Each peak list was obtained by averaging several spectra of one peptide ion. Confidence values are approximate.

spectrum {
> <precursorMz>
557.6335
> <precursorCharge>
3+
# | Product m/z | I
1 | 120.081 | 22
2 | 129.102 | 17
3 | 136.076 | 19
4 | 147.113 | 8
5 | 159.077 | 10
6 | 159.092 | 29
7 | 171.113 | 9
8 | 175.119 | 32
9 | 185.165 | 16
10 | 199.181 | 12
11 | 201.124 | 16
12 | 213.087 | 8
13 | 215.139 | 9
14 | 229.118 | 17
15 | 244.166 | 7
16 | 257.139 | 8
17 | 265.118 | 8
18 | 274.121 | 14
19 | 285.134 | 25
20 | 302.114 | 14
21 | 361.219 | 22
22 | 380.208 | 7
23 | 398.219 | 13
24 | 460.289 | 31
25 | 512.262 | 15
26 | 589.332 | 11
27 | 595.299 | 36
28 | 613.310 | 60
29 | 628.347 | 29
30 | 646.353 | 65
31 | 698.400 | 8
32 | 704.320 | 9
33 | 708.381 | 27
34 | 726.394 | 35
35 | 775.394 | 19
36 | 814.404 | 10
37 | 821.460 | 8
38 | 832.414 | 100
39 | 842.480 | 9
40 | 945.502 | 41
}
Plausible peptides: {"HFINTLLGEGEVSVR": "secure, 99%"}
Chemical formula: C74H119N21O23
Marked peaks: imm. F = 120.081; int LG = 171.113; y1+ = 175.119; int EV-CO = 201.124; int TL = 215.139; int EV = 229.118; a2+ = 257.139; b2+ = 285.134; y3+ = 361.219; b3-H2O+ = 380.208; b3+ = 398.219; y4+ = 460.289; b4+ = 512.262; y5+ = 589.332; b5-H2O+ = 595.299; b5+ = 613.310; y6-H2O+ = 628.347; y6+ = 646.353; a6+ = 698.400; b6-H2O+ = 708.381; b6+ = 726.394; y7+ = 775.394; y8-H2O+ = 814.404; b7-H2O+ = 821.460; y8+ = 832.414; y9+ = 945.502

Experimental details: Sample species: Escherichia coli. Fragmentation technique: HCD.